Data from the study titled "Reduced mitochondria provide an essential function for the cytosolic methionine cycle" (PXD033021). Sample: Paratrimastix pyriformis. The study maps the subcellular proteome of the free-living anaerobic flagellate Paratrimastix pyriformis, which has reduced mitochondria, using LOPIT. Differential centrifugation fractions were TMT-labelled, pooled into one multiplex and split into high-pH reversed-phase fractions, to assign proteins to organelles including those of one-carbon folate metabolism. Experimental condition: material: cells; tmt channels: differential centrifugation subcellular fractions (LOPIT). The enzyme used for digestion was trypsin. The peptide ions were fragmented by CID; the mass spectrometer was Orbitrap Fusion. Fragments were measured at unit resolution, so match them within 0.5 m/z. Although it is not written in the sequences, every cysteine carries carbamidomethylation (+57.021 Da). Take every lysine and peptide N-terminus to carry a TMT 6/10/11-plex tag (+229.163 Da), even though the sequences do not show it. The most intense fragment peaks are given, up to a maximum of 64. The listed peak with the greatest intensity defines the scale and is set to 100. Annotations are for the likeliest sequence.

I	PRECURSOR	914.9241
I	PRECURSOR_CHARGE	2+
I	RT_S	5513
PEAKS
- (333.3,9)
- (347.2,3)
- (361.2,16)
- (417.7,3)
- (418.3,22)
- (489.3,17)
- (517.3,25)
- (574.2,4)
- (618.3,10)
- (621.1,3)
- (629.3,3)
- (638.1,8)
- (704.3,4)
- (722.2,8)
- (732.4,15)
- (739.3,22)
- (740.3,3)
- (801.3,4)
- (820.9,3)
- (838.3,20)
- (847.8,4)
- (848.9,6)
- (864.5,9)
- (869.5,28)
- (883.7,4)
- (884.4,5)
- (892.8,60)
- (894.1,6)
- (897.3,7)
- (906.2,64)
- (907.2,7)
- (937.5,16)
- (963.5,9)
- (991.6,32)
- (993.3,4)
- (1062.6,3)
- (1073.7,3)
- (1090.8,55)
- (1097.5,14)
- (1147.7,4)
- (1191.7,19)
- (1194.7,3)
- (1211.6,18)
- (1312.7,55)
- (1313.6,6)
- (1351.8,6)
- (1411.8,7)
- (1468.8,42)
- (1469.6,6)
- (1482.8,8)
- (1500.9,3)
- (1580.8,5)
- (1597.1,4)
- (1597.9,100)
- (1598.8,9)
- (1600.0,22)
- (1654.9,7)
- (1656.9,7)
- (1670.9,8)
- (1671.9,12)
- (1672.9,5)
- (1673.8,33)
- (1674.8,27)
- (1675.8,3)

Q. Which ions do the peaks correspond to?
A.
b12	1597.9
precursor-H2O++	906.2
b8	1090.8
y11	1312.7
y13	1468.8
b7	991.6
b3	517.3
b2	418.3
y6	739.3
y7	838.3
b9	1191.7
y10	1211.6
a3	489.3
b1	361.2
y8	937.5
b5	732.4
y9	1097.5
b4	618.3
b12 M+1	1598.8
a1	333.3
a7	963.5
a6	864.5
y5	638.1
y6-NH3	722.2
b11	1482.8
y12	1411.8
b13	1654.9
y13 M+1	1469.6
y11 M+1	1313.6
b10	1351.8
b12-NH3	1580.8
a5	704.3
y5-NH3	621.1
y6 M+1	740.3
y10-NH3	1194.7
b8-NH3	1073.7
y3	347.2
a8	1062.6

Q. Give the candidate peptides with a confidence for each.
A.
- MGVTNCVVTCMDGR (99%)

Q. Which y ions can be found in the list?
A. y3, y5, y6, y7, y8, y9, y10, y11, y12 and y13.